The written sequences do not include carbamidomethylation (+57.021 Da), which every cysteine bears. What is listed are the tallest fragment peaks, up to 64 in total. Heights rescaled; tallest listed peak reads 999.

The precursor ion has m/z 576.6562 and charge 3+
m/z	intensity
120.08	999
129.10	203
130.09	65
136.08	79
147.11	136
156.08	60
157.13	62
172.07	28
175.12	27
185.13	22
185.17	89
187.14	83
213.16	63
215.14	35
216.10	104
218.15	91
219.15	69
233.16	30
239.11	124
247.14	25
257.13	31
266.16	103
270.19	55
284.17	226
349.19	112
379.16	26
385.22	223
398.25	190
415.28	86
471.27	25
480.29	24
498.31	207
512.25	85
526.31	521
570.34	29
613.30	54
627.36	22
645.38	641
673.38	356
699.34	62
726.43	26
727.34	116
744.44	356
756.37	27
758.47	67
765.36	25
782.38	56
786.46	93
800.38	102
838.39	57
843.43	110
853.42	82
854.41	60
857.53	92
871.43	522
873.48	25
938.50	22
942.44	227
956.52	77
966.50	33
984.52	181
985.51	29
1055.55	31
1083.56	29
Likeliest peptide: QLRDEGTAIVFITHK
Certainty: probable, 90%
Modified residues: none
Theoretical neutral mass: 1726.9366 Da
Intensity explained: 68%
Bond coverage: 10 of 14
Measured neutral mass: 1726.947 Da
Order not fixed by the main ion series: Q1-R3, D4-G6
Annotation:
* 147.11 = y1 +K
* 284.17 = y2 +H
* 385.22 = y3 +T
* 498.31 = y4 +I
* 645.38 = y5 +F
* 744.44 = y6 +V
* 857.53 = y7 +I
* 398.25 = b3 +QLR
* 699.34 = b6 +DEG
* 800.38 = b7 +T
* 871.43 = b8 +A
* 984.52 = b9 +I
* 1083.56 = b10 +V
* 129.10 = y1-H2O
* 130.09 = y1-NH3
* 266.16 = y2-H2O
* 480.29 = y4-H2O
* 627.36 = y5-H2O
* 726.43 = y6-H2O
* 782.38 = b7-H2O
* 853.42 = b8-H2O
* 854.41 = b8-NH3
* 966.50 = b9-H2O
* 843.43 = a8
* 956.52 = a9
* 157.13 = int. AI-CO
* 185.13 = int. AI
* 185.17 = int. IV-CO
* 187.14 = int. IT-CO
* 213.16 = int. IV
* 215.14 = int. IT
* 219.15 = int. VF-CO
* 239.11 = int. TH
* 247.14 = int. VF
* 120.08 = imm. F
Likely also present: RIQQFLSQNTYMAK [z=3] - y2 218.15, b2 270.19, y3 349.19, y4 512.25, b4 526.31, y5 613.30, b5 673.38, b6 786.46, y8 942.44

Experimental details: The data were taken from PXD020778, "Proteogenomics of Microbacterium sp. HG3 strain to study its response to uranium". Organism of origin: Microbacterium sp. The sample: strain: HG3. Peptides were produced with trypsin as the protease. Instrument | Q Exactive HF.